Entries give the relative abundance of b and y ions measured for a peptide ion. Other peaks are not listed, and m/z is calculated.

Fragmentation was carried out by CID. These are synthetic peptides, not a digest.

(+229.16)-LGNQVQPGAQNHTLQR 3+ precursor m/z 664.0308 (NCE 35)
303.178 40 y2
327.688 10 y5^2
343.254 90 b1
384.709 20 y6^2
400.276 90 b2
416.262 70 y3
448.738 20 y7^2
484.257 90 y8^2
514.319 130 b3
517.309 180 y4
561.294 999 y10^2
625.323 50 y11^2
642.377 869 b4
654.368 70 y5
674.858 10 y12^2
737.392 90 b12^2
738.887 20 y13^2
741.446 509 b5
768.411 160 y6
787.915 60 b13^2
824.419 30 y15^2
844.458 60 b14^2
869.504 989 b6
896.470 140 y7
908.487 150 b15^2
967.507 60 y8
1023.578 20 b8
1024.528 100 y9
1094.616 30 b9
1121.581 889 y10
1222.674 10 b10
1249.640 60 y11
1336.717 20 b11

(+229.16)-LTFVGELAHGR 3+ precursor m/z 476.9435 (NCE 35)
175.119 30 y1
185.103 130 y3^2
220.622 90 y4^2
232.140 160 y2
277.164 240 y5^2
341.685 50 y6^2
343.254 20 b1
369.199 649 y3
370.196 490 y7^2
419.730 70 y8^2
440.236 999 y4
444.302 70 b2
543.788 10 y10^2
553.320 440 y5
591.370 589 b3
599.345 130 b9^2
627.856 40 b10^2
682.363 100 y6
690.439 450 b4
739.385 400 y7
747.460 250 b5
876.503 509 b6
989.587 50 b7
1060.624 60 b8

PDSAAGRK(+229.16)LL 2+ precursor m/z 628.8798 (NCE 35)
443.805 20 y6^2
479.324 20 y7^2
499.215 10 b6
506.790 20 b8^2
522.840 999 y8^2
563.333 130 b9^2
580.353 40 y9^2
602.444 40 y3
655.316 10 b7
815.566 10 y5
886.604 10 y6

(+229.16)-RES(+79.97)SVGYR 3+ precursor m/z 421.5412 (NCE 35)
175.119 90 y1
193.639 50 b1^2
247.640 10 y4^2
258.161 140 b2^2
338.182 30 y2
341.660 200 b3^2
374.655 30 y6^2
385.176 30 b4^2
386.271 110 b1
395.204 999 y3
434.710 80 b5^2
463.221 60 b6^2
494.272 130 y4
515.314 10 b2
544.752 110 b7^2
581.304 330 y5
748.303 10 y6

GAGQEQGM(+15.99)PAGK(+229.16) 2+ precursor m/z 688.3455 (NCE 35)
376.276 40 y1
433.297 190 y2
443.188 30 b5
467.255 20 y7^2
504.334 20 y3
531.776 30 y8^2
571.247 50 b6
595.805 30 y9^2
601.387 999 y4
624.316 80 y10^2
628.269 20 b7
748.422 60 y5
775.304 230 b8
805.444 210 y6
872.357 10 b9
933.503 100 y7
943.394 70 b10
1000.415 20 b11
1062.545 50 y8

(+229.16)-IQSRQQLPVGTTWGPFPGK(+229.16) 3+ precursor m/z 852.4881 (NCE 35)
265.679 10 y3^2
339.213 10 y4^2
343.254 40 b1
357.727 20 b4^2
376.276 150 y1
387.739 20 y5^2
416.250 40 y6^2
421.756 30 b5^2
433.297 60 y2
471.313 60 b2
485.785 100 b6^2
509.290 70 y7^2
530.350 939 y3
542.327 210 b7^2
558.345 10 b3
559.813 20 y8^2
590.854 120 b8^2
638.848 20 y10^2
640.388 190 b9^2
668.899 110 b10^2
677.418 110 y4
688.382 10 y11^2
714.446 40 b4
719.422 270 b11^2
736.909 110 y12^2
769.946 300 b12^2
774.471 579 y5
793.451 60 y13^2
831.493 999 y6
842.505 30 b5
862.986 130 b13^2
891.497 809 b14^2
940.023 40 b15^2
970.563 50 b6
999.560 210 y16^2
1013.557 460 b16^2
1017.572 230 y7
1043.076 50 y17^2
1062.084 20 b17^2
1083.647 290 b7
1090.594 20 b18^2
1107.105 200 y18^2
1118.620 80 y8
1219.667 20 y9
1276.689 60 y10
1279.768 70 b9
1336.790 20 b10
1375.757 20 y11
1437.838 30 b11
1472.810 60 y12
1538.885 50 b12
1724.964 40 b13
1781.986 50 b14

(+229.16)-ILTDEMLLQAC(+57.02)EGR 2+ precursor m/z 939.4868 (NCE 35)
343.254 310 b1
361.183 20 y3
456.338 250 b2
521.214 80 y4
539.263 30 y9^2
557.386 120 b3
592.251 190 y5
672.413 999 b4
720.309 200 y6
801.456 460 b5
833.393 280 y7
932.496 40 b6
946.477 140 y8
1045.580 480 b7
1077.518 300 y9
1158.664 340 b8
1206.561 999 y10
1286.723 220 b9
1321.588 260 y11
1357.760 110 b10
1422.635 450 y12
1517.791 50 b11
1535.719 659 y13
1646.833 80 b12
1703.855 60 b13

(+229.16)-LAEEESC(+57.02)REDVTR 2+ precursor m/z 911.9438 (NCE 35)
276.167 20 y2
343.254 120 b1
375.235 689 y3
414.291 110 b2
490.262 230 y4
543.334 350 b3
576.259 40 y9^2
602.795 50 b8^2
619.305 120 y5
640.780 60 y10^2
667.316 40 b9^2
672.377 330 b4
705.302 40 y11^2
724.830 310 b10^2
740.820 90 y12^2
774.364 140 b11^2
775.406 30 y6
801.419 440 b5
824.888 390 b12^2
888.451 110 b6
935.436 30 y7
1022.468 220 y8
1048.482 40 b7
1151.511 150 y9
1204.583 100 b8
1280.554 130 y10
1333.625 230 b9
1409.596 20 y11
1448.652 999 b10
1480.633 20 y12
1547.721 50 b11
1648.769 130 b12

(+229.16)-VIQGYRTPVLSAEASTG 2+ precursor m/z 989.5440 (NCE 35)
329.239 70 b1
442.323 70 b2
570.381 70 b3
572.837 40 b8^2
622.268 60 y7
627.403 50 b4
678.914 110 b10^2
722.430 130 b11^2
735.352 20 y8
757.948 200 b12^2
790.466 50 b5
822.470 999 b13^2
857.988 809 b14^2
901.504 589 b15^2
931.473 30 y10
946.567 80 b6
952.028 200 b16^2
1032.521 10 y11
1047.615 70 b7
1188.622 40 y12
1243.736 90 b9
1351.685 20 y13
1356.820 110 b10
1408.707 100 y14
1443.852 40 b11
1514.889 40 b12
1536.765 50 y15
1643.932 30 b13
1649.849 110 y16
1714.969 10 b14

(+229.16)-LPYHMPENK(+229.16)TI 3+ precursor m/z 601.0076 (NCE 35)
343.254 120 b1
370.718 999 b4^2
436.239 390 b5^2
440.307 50 b2
465.777 769 y6^2
484.765 20 b6^2
531.297 320 y7^2
549.286 50 b7^2
590.407 30 y3
603.370 80 b3
704.450 130 y4
729.884 40 y10^2
740.429 310 b4
833.493 50 y5
871.470 380 b5
930.546 739 y6
1061.586 50 y7

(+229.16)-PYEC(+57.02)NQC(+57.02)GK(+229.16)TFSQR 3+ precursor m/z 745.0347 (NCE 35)
303.178 37 y2
390.210 148 y3
490.286 259 b2
498.295 74 y6^2
526.806 185 y7^2
537.278 185 y4
606.821 185 y8^2
619.329 666 b3
638.326 259 y5
670.851 185 y9^2
727.872 777 y10^2
779.360 148 b4
798.389 555 b9^2
807.888 888 y11^2
848.913 444 b10^2
872.409 333 y12^2
893.402 222 b5
922.447 407 b11^2
953.940 370 y13^2
965.963 296 b12^2
995.584 74 y6
1021.461 481 b6
1029.993 999 b13^2
1052.605 148 y7
1181.492 37 b7
1212.636 74 y8

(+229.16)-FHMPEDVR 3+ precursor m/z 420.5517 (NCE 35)
175.119 20 y1
257.652 190 b2^2
274.187 170 y2
308.158 999 y5^2
323.173 220 b3^2
373.679 250 y6^2
377.239 50 b1
389.214 80 y3
436.220 20 b5^2
493.734 300 b6^2
514.298 859 b2
518.257 100 y4
543.268 30 b7^2
615.310 829 y5
645.338 330 b3
746.350 20 y6